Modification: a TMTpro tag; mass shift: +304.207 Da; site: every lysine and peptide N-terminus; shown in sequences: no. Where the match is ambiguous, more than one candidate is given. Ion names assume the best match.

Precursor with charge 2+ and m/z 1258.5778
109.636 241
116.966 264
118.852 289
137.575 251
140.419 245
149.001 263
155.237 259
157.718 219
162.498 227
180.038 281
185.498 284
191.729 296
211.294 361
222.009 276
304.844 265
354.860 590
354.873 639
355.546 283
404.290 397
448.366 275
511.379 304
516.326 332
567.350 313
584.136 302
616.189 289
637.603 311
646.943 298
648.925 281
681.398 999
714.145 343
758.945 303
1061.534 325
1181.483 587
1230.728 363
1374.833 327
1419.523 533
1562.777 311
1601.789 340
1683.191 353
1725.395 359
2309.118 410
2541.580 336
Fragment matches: 404.290 (b1), 567.350 (b2), 681.398 (b3), 1181.483 (y9)
Hits:
  VYNPQNAEDDMIEMEEER	uncertain

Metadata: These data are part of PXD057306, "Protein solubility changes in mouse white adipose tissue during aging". In terms of species, the sample is from Mus musculus. Proteolysis: trypsin. The mass spectrometer used was Q Exactive HF, with HCD as the fragmentation method.